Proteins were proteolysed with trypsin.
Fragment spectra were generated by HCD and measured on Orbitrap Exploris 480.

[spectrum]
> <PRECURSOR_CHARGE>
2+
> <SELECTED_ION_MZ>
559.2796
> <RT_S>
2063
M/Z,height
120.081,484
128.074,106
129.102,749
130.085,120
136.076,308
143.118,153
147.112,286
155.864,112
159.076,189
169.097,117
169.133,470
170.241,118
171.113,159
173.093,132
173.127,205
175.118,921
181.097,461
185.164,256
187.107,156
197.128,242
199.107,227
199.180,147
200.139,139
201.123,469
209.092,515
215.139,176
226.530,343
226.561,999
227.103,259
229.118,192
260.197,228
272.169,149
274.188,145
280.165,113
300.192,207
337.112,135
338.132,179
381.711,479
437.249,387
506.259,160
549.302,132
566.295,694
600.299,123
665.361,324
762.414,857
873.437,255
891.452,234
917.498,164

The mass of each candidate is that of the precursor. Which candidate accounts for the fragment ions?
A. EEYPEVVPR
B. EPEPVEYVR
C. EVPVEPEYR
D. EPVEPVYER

The answer is B. Totals of matched b and y ions: 2 for A, 9 for B, 2 for C and 4 for D.

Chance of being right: 99%
Assignments:
mz,ion
136.08,Y immonium
169.13,internal PV-CO
175.12,y1
197.13,internal PV
199.11,a2
201.12,internal VE-CO
209.09,b2-H2O
227.10,b2
229.12,internal VE
274.19,y2
338.13,b3-H2O
381.71,y6++
437.25,y3
566.30,y4
665.36,y5
762.41,y6
891.45,y7